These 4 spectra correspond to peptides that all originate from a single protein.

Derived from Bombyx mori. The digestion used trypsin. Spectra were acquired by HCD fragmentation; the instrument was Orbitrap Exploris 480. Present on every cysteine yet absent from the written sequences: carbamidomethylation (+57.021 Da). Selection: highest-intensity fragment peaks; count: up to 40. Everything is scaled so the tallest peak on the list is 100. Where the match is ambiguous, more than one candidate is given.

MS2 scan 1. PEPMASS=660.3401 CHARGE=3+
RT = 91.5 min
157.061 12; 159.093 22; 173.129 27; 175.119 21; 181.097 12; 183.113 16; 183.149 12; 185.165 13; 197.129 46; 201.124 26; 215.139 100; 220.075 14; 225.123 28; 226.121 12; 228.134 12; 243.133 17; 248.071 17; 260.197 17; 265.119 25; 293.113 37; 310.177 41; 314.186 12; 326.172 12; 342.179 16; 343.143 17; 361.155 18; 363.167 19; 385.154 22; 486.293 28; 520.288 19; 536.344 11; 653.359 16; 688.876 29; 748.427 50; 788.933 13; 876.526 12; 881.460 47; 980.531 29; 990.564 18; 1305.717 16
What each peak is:
SL-CO internal 173.129
SL-H2O internal 183.113
SL internal 201.124
a2 215.139
CS-CO internal 220.075
b2-H2O 225.123
LN internal 228.134
b2 243.133
CS internal 248.071
y2 310.177
PDL internal 326.172
LCS-H2O internal 343.143
LCS internal 361.155
b3-H2O 385.154
y4 536.344
y11^2 653.359
y12^2 688.876
y6 748.427
y14^2 788.933
y7 876.526
y8 990.564
y11 1305.717
Interpretation: ELCSLASDLNKPDLLYK
Confidence: high, 90%

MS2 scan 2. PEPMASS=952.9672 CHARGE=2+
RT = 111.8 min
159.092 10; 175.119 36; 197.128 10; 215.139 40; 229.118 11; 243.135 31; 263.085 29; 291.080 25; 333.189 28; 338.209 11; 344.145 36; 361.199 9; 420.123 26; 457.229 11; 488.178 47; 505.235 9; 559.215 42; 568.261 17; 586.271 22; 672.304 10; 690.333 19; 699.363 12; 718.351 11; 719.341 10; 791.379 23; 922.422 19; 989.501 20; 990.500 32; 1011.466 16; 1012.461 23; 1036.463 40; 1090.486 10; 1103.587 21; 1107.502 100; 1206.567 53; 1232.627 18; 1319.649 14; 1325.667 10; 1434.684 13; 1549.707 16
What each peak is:
Imm-W 159.092
y1 175.119
a2 215.139
LD internal 229.118
b2 243.135
b3-H2O 338.209
LDD internal 344.145
y2 361.199
ILDD internal 457.229
b5-H2O 568.261
b5 586.271
y5 690.333
b6 699.363
y6 791.379
y7 922.422
y8 1036.463
y9-NH3 1090.486
y9 1107.502
y10 1206.567
y11 1319.649
y12 1434.684
y13 1549.707
Interpretation: EILDDLVANMTSNQWR
Confidence: very high, 99%

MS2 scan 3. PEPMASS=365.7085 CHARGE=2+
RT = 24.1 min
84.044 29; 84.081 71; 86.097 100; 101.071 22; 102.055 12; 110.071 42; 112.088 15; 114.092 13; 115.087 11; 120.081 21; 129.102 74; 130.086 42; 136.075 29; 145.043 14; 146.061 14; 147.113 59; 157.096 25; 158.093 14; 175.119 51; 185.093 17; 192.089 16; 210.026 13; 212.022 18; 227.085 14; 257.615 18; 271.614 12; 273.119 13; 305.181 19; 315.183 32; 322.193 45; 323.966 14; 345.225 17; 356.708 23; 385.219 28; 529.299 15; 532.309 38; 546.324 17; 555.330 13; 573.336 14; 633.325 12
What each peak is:
Imm-Q-NH3 84.044
Imm-K-NH3 84.081
Imm-L/I 86.097
Imm-Q 101.071
y1-H2O 129.102
y1-NH3 130.086
y1 147.113
a2 157.096
b2 185.093
y3 305.181
y6^2 322.193
parent-H2O^2 356.708
y5-NH3 529.299
y5 546.324
Interpretation: SPQLGTK
Confidence: very high, 98%

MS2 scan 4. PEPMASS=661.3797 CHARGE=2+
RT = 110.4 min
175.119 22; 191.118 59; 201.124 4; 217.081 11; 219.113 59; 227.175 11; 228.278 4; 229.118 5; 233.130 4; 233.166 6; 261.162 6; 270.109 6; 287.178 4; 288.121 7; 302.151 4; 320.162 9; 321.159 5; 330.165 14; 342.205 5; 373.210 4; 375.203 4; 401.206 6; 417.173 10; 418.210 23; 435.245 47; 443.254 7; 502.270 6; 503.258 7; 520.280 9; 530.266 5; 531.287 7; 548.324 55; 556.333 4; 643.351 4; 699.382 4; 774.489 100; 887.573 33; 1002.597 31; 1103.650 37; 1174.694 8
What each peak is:
y1 175.119
a2 191.118
DI-CO internal 201.124
TD internal 217.081
b2 219.113
IL internal 227.175
DI internal 229.118
ATD-H2O internal 270.109
ATD internal 288.121
b3-H2O 302.151
b3 320.162
y2-NH3 321.159
TDI internal 330.165
DIL internal 342.205
ATDI internal 401.206
y3-NH3 418.210
TDIL internal 443.254
b5-H2O 530.266
y4 548.324
b6-H2O 643.351
y6 774.489
y7 887.573
y8 1002.597
y9 1103.650
y10 1174.694
Interpretation: FATDILLLPYR
Confidence: very high, 99%

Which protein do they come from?
Proteasome-associated protein ECM29-like protein (A0A8R2R823).